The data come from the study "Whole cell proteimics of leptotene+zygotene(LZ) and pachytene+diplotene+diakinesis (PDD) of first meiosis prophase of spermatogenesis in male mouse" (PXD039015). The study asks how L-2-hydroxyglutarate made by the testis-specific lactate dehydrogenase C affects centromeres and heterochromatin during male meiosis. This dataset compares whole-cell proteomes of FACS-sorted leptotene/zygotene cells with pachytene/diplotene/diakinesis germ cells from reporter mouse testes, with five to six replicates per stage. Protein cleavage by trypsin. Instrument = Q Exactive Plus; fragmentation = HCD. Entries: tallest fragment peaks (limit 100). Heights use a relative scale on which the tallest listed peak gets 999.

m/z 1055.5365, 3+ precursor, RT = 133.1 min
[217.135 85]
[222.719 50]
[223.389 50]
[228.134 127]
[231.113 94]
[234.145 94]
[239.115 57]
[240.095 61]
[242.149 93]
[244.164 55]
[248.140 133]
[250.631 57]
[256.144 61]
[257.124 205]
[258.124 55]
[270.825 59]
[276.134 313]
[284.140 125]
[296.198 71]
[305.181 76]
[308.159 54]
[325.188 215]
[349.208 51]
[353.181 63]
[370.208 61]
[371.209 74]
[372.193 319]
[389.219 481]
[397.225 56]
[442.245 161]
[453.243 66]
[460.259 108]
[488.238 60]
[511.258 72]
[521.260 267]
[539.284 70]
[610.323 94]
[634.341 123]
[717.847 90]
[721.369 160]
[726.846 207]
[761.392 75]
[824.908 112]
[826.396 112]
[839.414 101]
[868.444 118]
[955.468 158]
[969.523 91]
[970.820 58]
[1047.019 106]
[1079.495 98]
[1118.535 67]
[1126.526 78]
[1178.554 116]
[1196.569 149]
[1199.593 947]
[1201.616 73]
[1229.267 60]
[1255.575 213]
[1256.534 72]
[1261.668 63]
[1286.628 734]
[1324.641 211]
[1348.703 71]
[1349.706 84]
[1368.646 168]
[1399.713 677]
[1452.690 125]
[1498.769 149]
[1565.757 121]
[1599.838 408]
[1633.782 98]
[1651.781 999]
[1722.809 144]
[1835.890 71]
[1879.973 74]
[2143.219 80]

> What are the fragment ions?
228.134 is int. LN, 242.149 is int. QI, 257.124 is int. QQ, 349.208 is y(3), 370.208 is int. QQI, 521.260 is y(5), 634.341 is y(6), 717.847 is b(14)-H2O++, 721.369 is y(7), 726.846 is b(14)++, 824.908 is b(16)-H2O++, 839.414 is b(8), 868.444 is y(8), 955.468 is y(9), 1079.495 is b(11)-H2O, 1178.554 is b(12)-H2O, 1196.569 is b(12), 1199.593 is y(11), 1286.628 is y(12), 1324.641 is b(13), 1399.713 is y(13), 1452.690 is b(14), 1498.769 is y(14), 1565.757 is b(15), 1599.838 is y(15)

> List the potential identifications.
EIHGMTGLNGSVQQITVISPFSFSIGDTTK [secure]

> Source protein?
Ubiquitin-like modifier-activating enzyme 6 (Uba6, Q8C7R4), residues 249 to 278.

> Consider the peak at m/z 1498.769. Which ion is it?
Identity of m/z 1498.769: y(14) - the last 14 residues (VISPFSFSIGDTTK), charge 1+.

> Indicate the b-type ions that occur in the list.
b8, b12, b13, b14 and b15.

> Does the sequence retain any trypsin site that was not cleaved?
It has none.